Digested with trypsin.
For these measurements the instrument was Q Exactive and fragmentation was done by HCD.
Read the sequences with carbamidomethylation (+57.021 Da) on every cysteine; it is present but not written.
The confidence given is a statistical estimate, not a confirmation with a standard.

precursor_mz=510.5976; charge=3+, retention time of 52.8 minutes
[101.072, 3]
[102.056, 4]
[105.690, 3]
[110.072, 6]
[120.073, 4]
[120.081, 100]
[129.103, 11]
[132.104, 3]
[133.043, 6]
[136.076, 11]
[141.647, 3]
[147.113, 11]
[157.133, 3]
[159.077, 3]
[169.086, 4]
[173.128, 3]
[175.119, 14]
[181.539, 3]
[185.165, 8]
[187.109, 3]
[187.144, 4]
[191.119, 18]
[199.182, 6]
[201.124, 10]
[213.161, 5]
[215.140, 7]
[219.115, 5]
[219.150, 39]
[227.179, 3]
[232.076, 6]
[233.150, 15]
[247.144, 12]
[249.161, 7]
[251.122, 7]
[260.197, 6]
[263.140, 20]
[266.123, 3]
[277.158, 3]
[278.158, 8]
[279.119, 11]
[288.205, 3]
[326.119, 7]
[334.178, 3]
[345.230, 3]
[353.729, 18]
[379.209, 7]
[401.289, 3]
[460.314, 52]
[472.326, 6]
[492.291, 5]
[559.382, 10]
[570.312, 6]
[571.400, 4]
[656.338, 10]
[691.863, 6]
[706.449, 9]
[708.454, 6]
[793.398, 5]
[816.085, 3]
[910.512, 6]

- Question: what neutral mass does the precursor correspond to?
  By the relation M = (m/z − 1.00728) × 3, M is 1528.771 Da.

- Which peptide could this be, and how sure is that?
  FAGDTQSDHVALLR (prob. 0.99)

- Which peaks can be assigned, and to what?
  101.072 imm Q, 110.072 imm H, 120.081 imm F, 175.119 y1, 191.119 a2, 219.115 b2, 288.205 y2, 401.289 y3, 472.326 y4, 570.312 y10++, 571.400 y5, 656.338 y12++, 691.863 y13++, 708.454 y6, 910.512 y8

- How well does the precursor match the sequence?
  theoretical_mz=510.5951; error=+4.9 ppm.

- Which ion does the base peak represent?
  m/z 120.081: imm F, the immonium ion of phenylalanine.